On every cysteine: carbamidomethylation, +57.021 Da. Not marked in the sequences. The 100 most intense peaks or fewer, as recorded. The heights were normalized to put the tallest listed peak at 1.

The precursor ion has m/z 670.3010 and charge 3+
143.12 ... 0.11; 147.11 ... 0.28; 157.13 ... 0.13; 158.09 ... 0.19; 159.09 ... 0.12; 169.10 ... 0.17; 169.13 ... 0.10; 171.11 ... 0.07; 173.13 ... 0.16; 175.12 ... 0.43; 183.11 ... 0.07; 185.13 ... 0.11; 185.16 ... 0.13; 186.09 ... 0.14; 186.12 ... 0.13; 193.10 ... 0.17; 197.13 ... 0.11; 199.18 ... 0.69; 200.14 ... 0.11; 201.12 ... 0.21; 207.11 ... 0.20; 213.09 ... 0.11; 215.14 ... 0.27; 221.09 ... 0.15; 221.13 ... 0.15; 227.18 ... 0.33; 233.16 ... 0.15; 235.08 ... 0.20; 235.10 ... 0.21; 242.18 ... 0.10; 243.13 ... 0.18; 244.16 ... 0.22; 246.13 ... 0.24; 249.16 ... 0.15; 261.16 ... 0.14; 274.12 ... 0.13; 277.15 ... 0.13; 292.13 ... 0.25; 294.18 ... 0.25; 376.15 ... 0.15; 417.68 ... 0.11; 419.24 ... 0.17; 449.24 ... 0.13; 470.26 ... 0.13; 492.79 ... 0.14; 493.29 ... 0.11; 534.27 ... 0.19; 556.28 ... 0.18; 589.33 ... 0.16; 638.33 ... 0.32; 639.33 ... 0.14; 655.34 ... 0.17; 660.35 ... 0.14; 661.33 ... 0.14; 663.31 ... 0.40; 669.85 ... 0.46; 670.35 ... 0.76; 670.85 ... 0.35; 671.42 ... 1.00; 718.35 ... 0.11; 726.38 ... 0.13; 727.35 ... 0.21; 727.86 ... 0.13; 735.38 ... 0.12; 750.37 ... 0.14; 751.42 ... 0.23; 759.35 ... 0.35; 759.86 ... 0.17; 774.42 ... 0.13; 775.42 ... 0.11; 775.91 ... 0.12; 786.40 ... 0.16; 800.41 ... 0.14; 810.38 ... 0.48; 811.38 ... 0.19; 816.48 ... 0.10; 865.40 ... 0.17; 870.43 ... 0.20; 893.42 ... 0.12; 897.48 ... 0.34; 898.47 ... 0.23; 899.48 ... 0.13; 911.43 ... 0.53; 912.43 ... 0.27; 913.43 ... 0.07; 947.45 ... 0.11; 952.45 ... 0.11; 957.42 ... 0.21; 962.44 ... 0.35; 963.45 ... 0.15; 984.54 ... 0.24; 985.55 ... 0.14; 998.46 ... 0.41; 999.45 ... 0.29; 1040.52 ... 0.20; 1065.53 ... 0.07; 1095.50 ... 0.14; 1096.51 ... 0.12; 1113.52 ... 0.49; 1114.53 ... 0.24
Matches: {"IKDM[Oxidation]SCM[Oxidation]LSTFEDLMR": 0.99}
Modifications: oxidation on M4 and oxidation on M7 | Calculated monoisotopic mass: 2007.8774 Da | Error: +1.9 ppm | Share of listed intensity explained: 19% | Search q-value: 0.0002 | Protein match: Eukaryotic translation initiation factor 3 subunit C (A0A7M7QF20) | Observed mass: 2007.881 Da | Order not fixed by the main ion series: I1-K2, D3-M7, L14-M15
Fragment annotation:
158.09	y1-NH3
175.12	y1
242.18	b2
419.24	y3
534.27	y4
556.28	y9(2+)
663.31	y5
810.38	y6
811.38	y6 13C
893.42	y7-H2O
911.43	y7
912.43	y7 13C
913.43	y7 13C2
998.46	y8
999.45	y8 13C

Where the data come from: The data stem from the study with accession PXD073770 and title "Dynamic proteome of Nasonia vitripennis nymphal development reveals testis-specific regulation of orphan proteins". The material is from Nasonia vitripennis. The proteins had been digested by trypsin. These spectra were measured on Q Exactive HF.